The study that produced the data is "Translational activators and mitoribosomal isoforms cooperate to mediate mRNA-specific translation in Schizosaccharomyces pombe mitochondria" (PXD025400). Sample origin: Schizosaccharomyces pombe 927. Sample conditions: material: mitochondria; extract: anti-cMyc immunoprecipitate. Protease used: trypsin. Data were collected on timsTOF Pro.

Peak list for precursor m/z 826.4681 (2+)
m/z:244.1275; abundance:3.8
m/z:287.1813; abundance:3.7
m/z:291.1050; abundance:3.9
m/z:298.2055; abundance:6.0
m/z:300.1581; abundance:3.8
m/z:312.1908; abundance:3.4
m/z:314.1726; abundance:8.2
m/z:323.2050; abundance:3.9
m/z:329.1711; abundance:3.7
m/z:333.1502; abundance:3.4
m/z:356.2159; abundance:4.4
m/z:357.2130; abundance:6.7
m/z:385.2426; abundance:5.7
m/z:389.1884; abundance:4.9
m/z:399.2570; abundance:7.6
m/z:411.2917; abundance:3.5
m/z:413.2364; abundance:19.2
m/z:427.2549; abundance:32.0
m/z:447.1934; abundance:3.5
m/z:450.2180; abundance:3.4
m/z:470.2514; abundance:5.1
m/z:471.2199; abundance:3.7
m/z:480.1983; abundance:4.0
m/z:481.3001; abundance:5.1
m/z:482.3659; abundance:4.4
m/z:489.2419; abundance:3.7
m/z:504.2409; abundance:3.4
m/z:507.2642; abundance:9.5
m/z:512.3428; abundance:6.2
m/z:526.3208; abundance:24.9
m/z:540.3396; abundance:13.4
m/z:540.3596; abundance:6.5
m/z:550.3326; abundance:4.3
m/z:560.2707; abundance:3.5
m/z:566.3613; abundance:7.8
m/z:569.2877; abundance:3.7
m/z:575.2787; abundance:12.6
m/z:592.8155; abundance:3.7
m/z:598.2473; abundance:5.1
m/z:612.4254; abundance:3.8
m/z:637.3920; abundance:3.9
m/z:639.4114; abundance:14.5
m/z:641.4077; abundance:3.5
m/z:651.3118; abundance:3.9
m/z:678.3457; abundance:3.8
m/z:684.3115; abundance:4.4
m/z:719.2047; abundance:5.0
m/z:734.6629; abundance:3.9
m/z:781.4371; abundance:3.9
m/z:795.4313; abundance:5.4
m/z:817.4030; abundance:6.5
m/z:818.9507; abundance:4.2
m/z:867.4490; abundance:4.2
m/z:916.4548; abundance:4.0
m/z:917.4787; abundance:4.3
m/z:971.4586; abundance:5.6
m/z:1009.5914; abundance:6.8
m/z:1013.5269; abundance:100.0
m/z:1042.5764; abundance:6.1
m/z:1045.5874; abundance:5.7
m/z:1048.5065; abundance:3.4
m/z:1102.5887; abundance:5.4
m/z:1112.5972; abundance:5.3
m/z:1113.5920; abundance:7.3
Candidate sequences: {"ILEALVPVLESPESR": "90%"}
Mods: none; Chemical formula: C74H126N18O24; Calculated monoisotopic mass: 1650.9192 Da; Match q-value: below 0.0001; Species: Schizosaccharomyces pombe
Assigned peaks: y5 575.2787, y7 817.4030, y9 1013.5269, y9++ 507.2642, y10 1112.5972, b3 356.2159, b4 427.2549, b5 540.3396, b6 639.4114, y4-NH3 471.2199, a5 512.3428, LEA internal 314.1726, EALV internal 413.2364, y10 isotope 1113.5920